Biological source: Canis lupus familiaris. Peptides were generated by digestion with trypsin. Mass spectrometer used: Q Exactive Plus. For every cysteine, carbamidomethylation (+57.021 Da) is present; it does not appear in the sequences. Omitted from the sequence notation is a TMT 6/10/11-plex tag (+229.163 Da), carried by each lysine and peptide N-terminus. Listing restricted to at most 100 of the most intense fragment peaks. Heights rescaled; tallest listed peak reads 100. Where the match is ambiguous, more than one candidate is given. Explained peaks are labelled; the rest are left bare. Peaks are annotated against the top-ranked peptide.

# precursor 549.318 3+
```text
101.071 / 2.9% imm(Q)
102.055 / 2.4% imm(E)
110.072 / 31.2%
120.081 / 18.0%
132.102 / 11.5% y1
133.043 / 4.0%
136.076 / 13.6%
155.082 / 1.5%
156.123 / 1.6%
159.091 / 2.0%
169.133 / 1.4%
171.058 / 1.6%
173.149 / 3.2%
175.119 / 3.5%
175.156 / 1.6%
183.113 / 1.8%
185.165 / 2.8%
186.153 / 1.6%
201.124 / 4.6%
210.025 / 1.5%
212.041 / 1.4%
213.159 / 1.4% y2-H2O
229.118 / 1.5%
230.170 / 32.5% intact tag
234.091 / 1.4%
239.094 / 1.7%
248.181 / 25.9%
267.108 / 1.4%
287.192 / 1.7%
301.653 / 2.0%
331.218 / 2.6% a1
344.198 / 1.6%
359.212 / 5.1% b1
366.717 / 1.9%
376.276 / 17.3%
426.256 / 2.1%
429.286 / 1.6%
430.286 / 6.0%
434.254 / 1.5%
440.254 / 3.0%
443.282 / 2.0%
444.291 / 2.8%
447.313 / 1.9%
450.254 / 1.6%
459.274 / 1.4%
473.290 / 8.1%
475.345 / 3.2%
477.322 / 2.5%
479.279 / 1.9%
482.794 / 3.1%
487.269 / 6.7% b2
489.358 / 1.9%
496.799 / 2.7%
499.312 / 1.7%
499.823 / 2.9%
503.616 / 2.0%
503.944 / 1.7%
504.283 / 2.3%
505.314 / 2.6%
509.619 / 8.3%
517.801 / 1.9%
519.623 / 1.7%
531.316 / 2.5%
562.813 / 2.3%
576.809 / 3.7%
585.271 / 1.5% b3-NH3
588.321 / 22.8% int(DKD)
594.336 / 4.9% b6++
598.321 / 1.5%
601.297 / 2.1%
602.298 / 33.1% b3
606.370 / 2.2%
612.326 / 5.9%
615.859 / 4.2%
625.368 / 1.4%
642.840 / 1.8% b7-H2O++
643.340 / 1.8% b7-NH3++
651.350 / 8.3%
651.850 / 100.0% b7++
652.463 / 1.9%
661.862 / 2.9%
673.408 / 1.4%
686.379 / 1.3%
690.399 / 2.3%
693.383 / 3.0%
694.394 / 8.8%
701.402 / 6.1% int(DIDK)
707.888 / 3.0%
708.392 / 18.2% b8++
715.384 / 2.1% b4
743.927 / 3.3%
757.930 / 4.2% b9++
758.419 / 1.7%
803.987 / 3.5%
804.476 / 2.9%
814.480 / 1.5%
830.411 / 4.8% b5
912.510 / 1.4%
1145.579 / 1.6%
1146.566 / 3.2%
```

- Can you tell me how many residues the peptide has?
  A total of 10 residues.

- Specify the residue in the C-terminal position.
  That is leucine or isoleucine (L/I).

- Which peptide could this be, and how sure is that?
  EQDIDKDLVI
Confidence in the match: near certain

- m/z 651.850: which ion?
  m/z 651.850 is due to b7++, that is, the first 7 residues (EQDIDKD), charge 2+.

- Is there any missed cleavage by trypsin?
  1 in total, after K6.

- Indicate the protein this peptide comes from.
  SPARC (SPARC, A0A8I3MWF4), residues 313 to 322.